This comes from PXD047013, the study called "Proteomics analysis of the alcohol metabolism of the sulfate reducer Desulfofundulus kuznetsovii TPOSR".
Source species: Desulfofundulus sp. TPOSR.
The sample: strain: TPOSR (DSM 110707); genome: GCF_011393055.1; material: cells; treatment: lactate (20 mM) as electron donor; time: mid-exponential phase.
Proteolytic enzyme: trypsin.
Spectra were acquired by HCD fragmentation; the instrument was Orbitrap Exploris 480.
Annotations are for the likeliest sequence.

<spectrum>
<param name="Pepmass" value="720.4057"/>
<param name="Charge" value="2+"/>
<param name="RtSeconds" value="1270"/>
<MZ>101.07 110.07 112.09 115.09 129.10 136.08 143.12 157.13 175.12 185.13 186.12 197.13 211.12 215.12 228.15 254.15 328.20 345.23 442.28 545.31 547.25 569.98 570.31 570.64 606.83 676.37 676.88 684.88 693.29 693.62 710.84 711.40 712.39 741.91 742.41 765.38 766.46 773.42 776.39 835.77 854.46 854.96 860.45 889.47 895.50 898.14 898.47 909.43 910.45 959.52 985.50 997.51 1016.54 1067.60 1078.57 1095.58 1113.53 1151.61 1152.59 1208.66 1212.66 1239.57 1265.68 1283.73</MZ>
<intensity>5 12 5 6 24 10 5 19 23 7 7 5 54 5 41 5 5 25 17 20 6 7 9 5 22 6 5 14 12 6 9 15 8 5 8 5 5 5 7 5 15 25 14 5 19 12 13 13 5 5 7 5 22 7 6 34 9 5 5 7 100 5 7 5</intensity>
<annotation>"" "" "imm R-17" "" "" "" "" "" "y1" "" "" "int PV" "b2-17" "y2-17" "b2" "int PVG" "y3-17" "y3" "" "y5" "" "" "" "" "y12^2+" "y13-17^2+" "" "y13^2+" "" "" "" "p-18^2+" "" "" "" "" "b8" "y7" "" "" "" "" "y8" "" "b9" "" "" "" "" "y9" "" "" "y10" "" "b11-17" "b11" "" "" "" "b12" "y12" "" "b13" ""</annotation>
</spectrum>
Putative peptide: ARPVGVSVEAELGR, confident
Modifications: none
Molecular formula: C61H106N20O20
Monoisotopic mass: 1438.7892 Da
Mass error: +5.3 ppm
Intensity explained: 58%
Bonds covered: 11 of 13
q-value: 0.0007
Observed mass: 1438.797 Da
Order not shown by the fragments: P3-V4, A10-E11